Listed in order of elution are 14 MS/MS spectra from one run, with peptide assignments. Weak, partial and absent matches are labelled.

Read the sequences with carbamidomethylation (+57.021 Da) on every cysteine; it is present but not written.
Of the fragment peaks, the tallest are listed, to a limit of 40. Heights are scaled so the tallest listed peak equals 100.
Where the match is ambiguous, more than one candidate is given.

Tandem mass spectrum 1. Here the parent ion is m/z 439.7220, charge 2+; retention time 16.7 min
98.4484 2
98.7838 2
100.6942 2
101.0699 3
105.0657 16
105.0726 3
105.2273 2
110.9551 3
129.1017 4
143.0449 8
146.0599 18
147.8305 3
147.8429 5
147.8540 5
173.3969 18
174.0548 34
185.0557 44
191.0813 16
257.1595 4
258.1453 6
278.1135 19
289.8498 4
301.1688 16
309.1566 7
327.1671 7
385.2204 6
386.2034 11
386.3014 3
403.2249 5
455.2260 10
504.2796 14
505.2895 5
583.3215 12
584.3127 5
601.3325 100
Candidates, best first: no confident match
Neutral mass: 877.429 Da

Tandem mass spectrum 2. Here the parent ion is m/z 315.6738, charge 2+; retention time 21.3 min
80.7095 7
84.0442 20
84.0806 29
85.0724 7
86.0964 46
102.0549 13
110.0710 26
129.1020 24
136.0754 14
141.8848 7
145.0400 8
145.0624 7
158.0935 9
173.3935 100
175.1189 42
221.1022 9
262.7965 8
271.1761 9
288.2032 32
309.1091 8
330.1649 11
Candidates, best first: unknown
Neutral mass: 629.333 Da

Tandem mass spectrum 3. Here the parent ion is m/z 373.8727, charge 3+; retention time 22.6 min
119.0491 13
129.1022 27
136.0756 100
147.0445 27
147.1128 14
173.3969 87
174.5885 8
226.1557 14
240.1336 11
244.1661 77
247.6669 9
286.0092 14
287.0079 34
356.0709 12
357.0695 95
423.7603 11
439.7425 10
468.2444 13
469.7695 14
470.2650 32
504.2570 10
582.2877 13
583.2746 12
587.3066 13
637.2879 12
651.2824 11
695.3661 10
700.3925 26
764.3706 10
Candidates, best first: {"YQKLDDIPK": 0.85}
Calculated monoisotopic mass: 1118.5972 Da
Mass error: -0.8 ppm
Matched intensity: 43%
Bonds covered: 4 of 8
Neutral mass: 1118.596 Da
Peak assignments:
m/z 129.1022: y1-H2O
m/z 136.0756: Y immonium
m/z 147.1128: y1
m/z 226.1557: y2-H2O
m/z 244.1661: y2
m/z 469.7695: y8-H2O++
m/z 470.2650: y8-NH3++
m/z 587.3066: y5
m/z 700.3925: y6

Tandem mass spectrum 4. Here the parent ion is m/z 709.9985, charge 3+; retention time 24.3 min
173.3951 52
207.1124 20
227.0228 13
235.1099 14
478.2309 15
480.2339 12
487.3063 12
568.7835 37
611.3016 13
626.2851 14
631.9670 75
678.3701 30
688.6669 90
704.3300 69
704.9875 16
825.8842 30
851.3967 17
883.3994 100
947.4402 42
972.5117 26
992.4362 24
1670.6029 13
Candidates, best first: {"SFKDNEGVDLGADKM[+15.9949]AMQR": 0.50, "SFKDNEGVDLGADKMAM[+15.9949]QR": 0.40}
Positional isomers that this scan does not fully resolve.
Neutral mass: 2126.974 Da
Peak assignments for the leading candidate:
m/z 207.1124: a2
m/z 235.1099: b2
m/z 478.2309: b4
m/z 568.7835: y10++
m/z 631.9670: y17+++
m/z 688.6669: precursor-CH4SO+++
m/z 825.8842: y15++
m/z 851.3967: y16-CH4SO++
m/z 883.3994: y16++
m/z 947.4402: y17++
m/z 992.4362: b9

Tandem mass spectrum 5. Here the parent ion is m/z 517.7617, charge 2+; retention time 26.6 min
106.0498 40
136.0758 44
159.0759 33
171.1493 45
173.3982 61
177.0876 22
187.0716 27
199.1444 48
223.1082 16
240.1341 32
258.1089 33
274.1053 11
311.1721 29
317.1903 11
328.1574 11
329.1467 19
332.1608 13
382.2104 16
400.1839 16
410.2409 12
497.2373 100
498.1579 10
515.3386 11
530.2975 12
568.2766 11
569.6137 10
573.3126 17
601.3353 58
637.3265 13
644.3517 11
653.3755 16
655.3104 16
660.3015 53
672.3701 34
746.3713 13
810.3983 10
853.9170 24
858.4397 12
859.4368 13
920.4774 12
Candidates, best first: unknown
Neutral mass: 1033.509 Da

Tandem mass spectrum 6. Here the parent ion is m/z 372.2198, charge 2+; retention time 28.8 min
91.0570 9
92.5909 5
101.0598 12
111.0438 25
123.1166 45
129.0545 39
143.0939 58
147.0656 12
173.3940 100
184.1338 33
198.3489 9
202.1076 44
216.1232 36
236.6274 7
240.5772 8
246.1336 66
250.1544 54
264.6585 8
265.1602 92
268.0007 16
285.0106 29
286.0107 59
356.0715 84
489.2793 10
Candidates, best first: none found
Neutral mass: 742.425 Da

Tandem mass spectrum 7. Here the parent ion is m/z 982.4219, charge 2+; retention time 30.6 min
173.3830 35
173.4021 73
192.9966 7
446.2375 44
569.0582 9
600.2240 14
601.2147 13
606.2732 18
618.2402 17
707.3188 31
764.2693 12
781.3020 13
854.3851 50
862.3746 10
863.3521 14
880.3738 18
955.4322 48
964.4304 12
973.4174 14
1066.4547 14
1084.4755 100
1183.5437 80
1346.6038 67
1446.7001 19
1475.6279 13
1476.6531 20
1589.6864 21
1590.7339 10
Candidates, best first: unassigned
Neutral mass: 1962.829 Da

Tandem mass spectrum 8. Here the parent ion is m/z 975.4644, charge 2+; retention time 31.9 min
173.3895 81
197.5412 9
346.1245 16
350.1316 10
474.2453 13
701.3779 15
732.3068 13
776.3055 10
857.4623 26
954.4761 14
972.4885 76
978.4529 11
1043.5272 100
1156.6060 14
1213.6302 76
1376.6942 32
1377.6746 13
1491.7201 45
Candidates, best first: none found
Neutral mass: 1948.914 Da

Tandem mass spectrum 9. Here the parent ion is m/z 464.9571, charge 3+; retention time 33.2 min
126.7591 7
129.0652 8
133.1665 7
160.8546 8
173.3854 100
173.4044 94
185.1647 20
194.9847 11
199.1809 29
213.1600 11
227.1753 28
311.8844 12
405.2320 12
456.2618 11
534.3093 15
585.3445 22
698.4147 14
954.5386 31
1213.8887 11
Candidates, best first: {"ILVLGAQLSTIHK": 0.90}
Calculated monoisotopic mass: 1391.8500 Da
Mass error: -0.4 ppm
Matched intensity: 33%
Bonds covered: 5 of 12
Neutral mass: 1391.849 Da
Peak assignments:
m/z 199.1809: a2
m/z 227.1753: b2
m/z 405.2320: y7-NH3++
m/z 534.3093: y10++
m/z 585.3445: y5
m/z 698.4147: y6
m/z 954.5386: y9

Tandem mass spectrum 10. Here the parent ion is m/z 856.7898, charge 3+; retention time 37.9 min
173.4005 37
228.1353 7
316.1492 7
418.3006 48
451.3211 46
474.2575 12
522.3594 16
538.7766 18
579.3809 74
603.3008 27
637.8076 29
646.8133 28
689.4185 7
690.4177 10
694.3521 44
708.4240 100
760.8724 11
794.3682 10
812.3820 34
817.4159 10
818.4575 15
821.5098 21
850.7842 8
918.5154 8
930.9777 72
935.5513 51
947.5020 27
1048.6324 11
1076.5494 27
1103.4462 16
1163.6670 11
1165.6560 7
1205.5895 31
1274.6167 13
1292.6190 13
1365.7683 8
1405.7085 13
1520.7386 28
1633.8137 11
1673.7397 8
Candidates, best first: no confident match
Neutral mass: 2567.348 Da

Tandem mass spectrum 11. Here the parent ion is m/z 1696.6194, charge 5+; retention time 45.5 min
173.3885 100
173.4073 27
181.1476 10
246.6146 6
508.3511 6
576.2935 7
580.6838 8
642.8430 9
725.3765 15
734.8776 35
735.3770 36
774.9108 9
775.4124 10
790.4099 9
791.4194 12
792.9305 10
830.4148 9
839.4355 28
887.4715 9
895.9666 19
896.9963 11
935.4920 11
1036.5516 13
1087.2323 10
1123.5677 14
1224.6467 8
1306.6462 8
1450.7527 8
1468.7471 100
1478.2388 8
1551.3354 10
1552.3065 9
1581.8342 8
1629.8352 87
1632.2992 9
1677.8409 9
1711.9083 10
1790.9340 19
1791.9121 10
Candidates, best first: unidentified
Neutral mass: 8478.061 Da

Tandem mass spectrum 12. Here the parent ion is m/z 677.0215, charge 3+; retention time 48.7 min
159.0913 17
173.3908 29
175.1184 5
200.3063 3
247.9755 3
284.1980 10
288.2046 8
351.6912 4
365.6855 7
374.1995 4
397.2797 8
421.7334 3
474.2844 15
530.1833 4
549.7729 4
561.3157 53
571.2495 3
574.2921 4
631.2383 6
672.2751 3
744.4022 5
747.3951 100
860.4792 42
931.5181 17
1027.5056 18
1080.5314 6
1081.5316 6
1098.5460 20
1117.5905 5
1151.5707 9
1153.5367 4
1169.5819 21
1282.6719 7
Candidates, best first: {"LGIITAGNGDDAALWSWLR": 0.99}
Calculated monoisotopic mass: 2028.0429 Da
Mass error: -0.1 ppm
Matched intensity: 84%
Bonds covered: 11 of 18
Neutral mass: 2028.043 Da
Peak assignments:
m/z 159.0913: W immonium
m/z 175.1184: y1
m/z 284.1980: b3
m/z 288.2046: y2
m/z 365.6855: y5-NH3++
m/z 374.1995: y5++
m/z 397.2797: b4
m/z 421.7334: y6-H2O++
m/z 474.2844: y3
m/z 561.3157: y4
m/z 747.3951: y5
m/z 860.4792: y6
m/z 931.5181: y7
m/z 1027.5056: b11
m/z 1080.5314: b12-H2O
m/z 1081.5316: b12-NH3
m/z 1098.5460: b12
m/z 1117.5905: y9
m/z 1151.5707: b13-H2O
m/z 1169.5819: b13
m/z 1282.6719: b14

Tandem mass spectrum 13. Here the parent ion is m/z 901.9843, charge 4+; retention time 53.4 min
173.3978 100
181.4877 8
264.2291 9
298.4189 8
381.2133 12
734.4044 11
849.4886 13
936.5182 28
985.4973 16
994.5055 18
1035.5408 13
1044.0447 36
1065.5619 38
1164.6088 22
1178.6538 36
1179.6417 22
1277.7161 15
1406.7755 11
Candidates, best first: {"VDDGTALM[+15.9949]LLSVSRPVSTEVIQVLESNAGIIYAK": 0.60}
Neutral mass: 3603.908 Da
Peak assignments:
m/z 381.2133: y3
m/z 849.4886: y8
m/z 936.5182: y9
m/z 985.4973: b19-H2O++
m/z 994.5055: b19++
m/z 1035.5408: b20-NH3++
m/z 1044.0447: b20++
m/z 1065.5619: y10
m/z 1164.6088: b22++
m/z 1178.6538: y11
m/z 1277.7161: y12

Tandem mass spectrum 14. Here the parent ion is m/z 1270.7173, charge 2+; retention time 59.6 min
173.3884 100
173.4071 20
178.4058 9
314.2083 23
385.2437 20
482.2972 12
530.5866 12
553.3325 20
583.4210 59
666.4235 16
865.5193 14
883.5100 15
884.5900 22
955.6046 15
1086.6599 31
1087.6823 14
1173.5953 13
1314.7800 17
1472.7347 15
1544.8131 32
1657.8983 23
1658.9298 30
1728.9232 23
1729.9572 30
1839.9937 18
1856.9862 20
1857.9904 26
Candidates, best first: {"SLLALSVQALDDEVMASTLPILLK": 0.90}
Calculated monoisotopic mass: 2539.4183 Da
Mass error: +0.7 ppm
Matched intensity: 58%
Bonds covered: 11 of 23
Neutral mass: 2539.420 Da
Peak assignments:
m/z 314.2083: b3
m/z 385.2437: b4
m/z 583.4210: y5
m/z 666.4235: b7-H2O
m/z 865.5193: b9-H2O
m/z 883.5100: b9
m/z 884.5900: y8
m/z 955.6046: y9
m/z 1086.6599: y10
m/z 1314.7800: y12
m/z 1544.8131: y14
m/z 1657.8983: y15
m/z 1728.9232: y16
m/z 1839.9937: y17-NH3
m/z 1856.9862: y17
m/z 1857.9904: y17 isotope

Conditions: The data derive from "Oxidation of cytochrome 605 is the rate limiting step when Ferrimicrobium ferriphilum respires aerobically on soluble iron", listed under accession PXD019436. Sample origin: Ferrimicrobium acidiphilum DSM 19497. Peptides were generated by digestion with trypsin. Spectra from Orbitrap Fusion, fragmentation method HCD.